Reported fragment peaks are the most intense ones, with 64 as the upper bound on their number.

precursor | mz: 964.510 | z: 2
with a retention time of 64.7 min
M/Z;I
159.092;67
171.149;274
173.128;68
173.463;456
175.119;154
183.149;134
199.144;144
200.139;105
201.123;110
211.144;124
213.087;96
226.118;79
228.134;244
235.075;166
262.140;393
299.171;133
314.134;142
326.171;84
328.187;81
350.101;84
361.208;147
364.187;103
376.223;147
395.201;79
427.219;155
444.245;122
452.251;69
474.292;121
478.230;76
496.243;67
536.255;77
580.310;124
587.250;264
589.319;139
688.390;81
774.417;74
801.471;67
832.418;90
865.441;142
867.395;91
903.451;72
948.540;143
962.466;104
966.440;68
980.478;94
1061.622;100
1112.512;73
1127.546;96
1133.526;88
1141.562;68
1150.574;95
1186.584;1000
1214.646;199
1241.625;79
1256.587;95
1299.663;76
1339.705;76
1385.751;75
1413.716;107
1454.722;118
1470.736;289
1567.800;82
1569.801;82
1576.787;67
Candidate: VVSGGTDNHLFLVDLVDK
Estimated probability: 0.99
Close rivals: n/a
Mods: none | Precursor neutral mass: 1927.005 Da | Order not shown by the fragments: S3-H9, D17-K18
Interpreted peaks: a2 (171.149), b2 (199.144), y2 (262.140), internal LVD (328.187), y3 (361.208), y4 (474.292), y5 (589.319), y6 (688.390), y7 (801.471), y16++ (865.441), b9 (867.395), y8 (948.540), b10-H2O (962.466), b10 (980.478), y9 (1061.622), b11 (1127.546), b13 (1339.705), b14 (1454.722), b15 (1567.800)

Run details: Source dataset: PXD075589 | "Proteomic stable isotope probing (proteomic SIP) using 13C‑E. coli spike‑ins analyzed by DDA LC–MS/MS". Sample conditions: organism: mouse gut microbiome with Escherichia coli spike-in; material: feces peptides spiked with E. coli peptides; treatment: 13C-labeled E. coli peptide spike-in; dose: 2 atom% 13C. Protease for the digest: trypsin. The measurements used Orbitrap Fusion as the mass spectrometer and HCD for fragmentation.